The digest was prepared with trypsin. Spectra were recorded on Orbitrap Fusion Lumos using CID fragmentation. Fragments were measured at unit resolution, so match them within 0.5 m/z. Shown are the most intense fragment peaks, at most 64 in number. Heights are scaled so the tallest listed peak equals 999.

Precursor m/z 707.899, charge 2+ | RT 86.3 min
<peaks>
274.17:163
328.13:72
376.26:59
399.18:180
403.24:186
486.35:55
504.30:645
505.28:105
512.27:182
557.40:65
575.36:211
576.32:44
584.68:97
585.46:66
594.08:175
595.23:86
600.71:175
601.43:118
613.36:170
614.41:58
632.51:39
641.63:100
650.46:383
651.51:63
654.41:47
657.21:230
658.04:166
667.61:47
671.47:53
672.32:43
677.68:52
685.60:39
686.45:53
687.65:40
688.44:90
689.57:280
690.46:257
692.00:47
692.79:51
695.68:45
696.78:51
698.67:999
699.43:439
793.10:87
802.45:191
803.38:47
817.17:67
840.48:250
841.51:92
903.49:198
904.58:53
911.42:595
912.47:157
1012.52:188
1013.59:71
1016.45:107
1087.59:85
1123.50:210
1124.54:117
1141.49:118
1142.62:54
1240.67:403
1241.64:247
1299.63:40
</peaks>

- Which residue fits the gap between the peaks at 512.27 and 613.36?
  The separation is 101.09, consistent with threonine (T) at residue mass 101.05.

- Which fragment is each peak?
  m/z 698.67: precursor-H2O^2
m/z 504.30: y4
m/z 911.42: b9
m/z 1240.67: b12
m/z 840.48: b8
m/z 1241.64: b12 M+1
m/z 575.36: y5
m/z 903.49: y8
m/z 802.45: y7
m/z 1012.52: b10
m/z 403.24: y3
m/z 512.27: b5
m/z 399.18: b4
m/z 613.36: b6
m/z 274.17: y2
m/z 912.47: b9 M+1
m/z 1141.49: b11
m/z 1016.45: y9
m/z 505.28: y4 M+1
m/z 841.51: b8 M+1
m/z 688.44: y6
m/z 1087.59: y10
m/z 328.13: b3
m/z 1013.59: b10 M+1
m/z 557.40: y5-H2O
m/z 614.41: b6 M+1
m/z 486.35: y4-H2O
m/z 1142.62: b11 M+1
m/z 671.47: y6-NH3
m/z 904.58: y8 M+1
m/z 803.38: y7 M+1
m/z 576.32: y5 M+1

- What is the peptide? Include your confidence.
  [Acetyl]-TAIALTNLATEVR, very strong

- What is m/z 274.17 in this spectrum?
  mz=274.17; ion=y2; description=the last 2 residues (VR), charge 1+